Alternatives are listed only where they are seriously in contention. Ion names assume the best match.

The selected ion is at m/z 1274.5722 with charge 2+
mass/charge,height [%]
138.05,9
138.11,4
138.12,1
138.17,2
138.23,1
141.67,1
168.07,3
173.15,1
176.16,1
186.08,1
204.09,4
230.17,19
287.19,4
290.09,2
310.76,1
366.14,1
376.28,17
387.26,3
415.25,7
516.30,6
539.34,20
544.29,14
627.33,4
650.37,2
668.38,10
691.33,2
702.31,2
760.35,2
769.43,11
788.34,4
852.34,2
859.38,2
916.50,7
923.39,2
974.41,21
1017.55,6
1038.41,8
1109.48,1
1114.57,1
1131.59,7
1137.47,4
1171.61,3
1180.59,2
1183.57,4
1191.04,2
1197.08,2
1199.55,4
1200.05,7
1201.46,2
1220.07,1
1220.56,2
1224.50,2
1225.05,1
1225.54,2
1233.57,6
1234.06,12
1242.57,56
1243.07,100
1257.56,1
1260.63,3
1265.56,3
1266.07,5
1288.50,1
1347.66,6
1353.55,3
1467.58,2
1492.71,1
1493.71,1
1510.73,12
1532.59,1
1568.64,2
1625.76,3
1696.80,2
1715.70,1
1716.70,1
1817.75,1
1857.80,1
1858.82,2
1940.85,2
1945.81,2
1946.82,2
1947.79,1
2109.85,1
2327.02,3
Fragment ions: nothing assigned
Peptide: no reliable match

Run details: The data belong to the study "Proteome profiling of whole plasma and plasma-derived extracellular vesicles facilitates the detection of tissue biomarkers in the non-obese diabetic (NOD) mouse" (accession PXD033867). Species: Mus musculus. Plasma from pre-diabetic NOD mice (a type 1 diabetes model) was profiled as whole depleted plasma and as plasma-derived extracellular vesicle fractions. The aim was to test whether parallel analysis increases proteome depth and helps find tissue-enriched proteins. The sample: strain: NOD; fraction: HiRIEF fraction 02. The proteins were cleaved with trypsin. The instrument in this experiment was Q Exactive HF; ions were fragmented by HCD.